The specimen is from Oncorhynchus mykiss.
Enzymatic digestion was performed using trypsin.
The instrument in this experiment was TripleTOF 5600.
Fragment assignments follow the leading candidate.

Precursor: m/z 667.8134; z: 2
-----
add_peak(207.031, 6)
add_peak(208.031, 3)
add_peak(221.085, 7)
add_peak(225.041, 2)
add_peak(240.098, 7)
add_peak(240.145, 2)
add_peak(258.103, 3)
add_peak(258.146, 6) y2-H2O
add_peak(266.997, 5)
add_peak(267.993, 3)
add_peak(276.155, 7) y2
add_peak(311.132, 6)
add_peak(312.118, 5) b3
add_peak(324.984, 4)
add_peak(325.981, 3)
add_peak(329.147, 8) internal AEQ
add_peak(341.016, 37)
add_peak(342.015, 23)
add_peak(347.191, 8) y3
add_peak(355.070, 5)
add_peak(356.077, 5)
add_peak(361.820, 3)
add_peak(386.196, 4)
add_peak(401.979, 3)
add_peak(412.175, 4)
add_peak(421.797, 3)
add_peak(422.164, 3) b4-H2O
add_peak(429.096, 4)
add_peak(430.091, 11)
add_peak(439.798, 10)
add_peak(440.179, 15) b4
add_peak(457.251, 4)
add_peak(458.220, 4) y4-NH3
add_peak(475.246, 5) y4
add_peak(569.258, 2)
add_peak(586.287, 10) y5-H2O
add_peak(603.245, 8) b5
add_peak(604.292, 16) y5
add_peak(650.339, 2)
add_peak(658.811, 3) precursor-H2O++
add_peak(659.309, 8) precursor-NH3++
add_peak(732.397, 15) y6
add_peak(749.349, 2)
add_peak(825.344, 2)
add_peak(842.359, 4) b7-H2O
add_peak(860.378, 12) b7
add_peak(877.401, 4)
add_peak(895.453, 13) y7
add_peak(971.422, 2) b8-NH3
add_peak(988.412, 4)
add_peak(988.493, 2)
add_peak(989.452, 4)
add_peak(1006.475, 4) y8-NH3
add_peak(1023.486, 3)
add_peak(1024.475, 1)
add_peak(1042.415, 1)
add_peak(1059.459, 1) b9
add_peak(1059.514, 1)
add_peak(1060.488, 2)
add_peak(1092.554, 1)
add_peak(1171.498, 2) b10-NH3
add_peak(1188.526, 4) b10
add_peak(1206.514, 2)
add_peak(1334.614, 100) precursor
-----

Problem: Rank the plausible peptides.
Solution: {"(pyro)-QAEQYKEQAEK": "almost certain, 99%"}

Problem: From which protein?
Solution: Myosin heavy chain 11 (LOC110485728, A0A8C7P4U3), residues 1869 to 1879 (not unique: other genes encoding it, 1).

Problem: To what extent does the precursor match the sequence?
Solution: -2.1 ppm, based on a calculated m/z of 667.8148.

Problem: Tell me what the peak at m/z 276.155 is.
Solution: The ion at m/z 276.155 is y2, corresponding to the last 2 residues (EK), charge 1+.